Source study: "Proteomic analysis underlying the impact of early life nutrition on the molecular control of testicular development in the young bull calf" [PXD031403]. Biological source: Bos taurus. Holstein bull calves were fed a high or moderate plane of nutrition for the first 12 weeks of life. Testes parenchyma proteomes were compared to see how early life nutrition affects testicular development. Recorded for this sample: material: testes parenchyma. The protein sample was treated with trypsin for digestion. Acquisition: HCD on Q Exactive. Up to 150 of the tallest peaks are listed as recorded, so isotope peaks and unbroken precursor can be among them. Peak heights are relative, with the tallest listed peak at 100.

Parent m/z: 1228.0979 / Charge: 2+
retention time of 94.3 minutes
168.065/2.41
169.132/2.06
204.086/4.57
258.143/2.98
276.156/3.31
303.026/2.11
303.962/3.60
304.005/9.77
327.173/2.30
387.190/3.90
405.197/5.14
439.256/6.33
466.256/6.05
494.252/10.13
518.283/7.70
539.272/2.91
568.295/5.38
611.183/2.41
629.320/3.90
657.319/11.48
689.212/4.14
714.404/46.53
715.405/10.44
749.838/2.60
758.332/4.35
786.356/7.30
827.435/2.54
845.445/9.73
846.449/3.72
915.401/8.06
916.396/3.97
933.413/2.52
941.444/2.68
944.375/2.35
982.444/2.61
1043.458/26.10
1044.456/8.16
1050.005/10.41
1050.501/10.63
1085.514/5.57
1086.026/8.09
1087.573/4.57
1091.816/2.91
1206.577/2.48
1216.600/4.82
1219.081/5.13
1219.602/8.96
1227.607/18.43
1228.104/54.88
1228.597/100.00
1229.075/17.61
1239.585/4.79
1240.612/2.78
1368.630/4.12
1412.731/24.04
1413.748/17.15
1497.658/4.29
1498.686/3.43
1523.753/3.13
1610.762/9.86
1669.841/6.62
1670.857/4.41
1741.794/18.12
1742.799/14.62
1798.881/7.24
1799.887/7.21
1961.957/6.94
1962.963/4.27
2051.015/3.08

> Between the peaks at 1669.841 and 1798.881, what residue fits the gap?
The residue matching the gap of 129.040 is glutamate (E), residue mass 129.043.

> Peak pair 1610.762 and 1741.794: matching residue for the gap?
The peaks are 131.032 apart, matching methionine (M) with residue mass 131.040.

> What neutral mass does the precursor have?
The neutral mass is 2454.181 Da, from (m/z − 1.00728) × 2.

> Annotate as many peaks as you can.
y2+ = 276.16, y3+ = 405.20, y4+ = 518.28, y6+ = 714.40, y7+ = 845.45, y9+ = 1087.57, y10+ = 1216.60, y12+ = 1412.73, y14+ = 1669.84, y15+ = 1798.88, y16+ = 1961.96, y17++ = 1050.01, y18++ = 1085.51, b4+ = 494.25, b5+ = 657.32, b6+ = 786.36, b7+ = 915.40, b8+ = 1043.46, b10+ = 1239.59, b11+ = 1368.63, b12+ = 1497.66, b13+ = 1610.76, b14+ = 1741.79, b17+ = 2051.02, y2-H2O+ = 258.14, y3-H2O+ = 387.19, y7-H2O+ = 827.44, y13-NH3+ = 1523.75, a4+ = 466.26, a5+ = 629.32, precursor-H2O++ = 1219.08, precursor-NH3++ = 1219.60, precursor++ = 1228.10, internal PVLE = 439.26, internal PVEEL = 568.30, y6+ isotope = 715.41, y7+ isotope = 846.45, b8+ isotope = 1044.46, y17++ isotope = 1050.50, precursor++ isotope = 1228.60, y14+ isotope = 1670.86, b14+ isotope = 1742.80, y15+ isotope = 1799.89, y16+ isotope = 1962.96

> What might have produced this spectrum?
VWAHYEEQPVEELMPVLEEK
Estimated probability: 99%

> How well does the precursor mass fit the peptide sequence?
Referenced to the computed m/z of 1228.0961, the error is +1.4 ppm.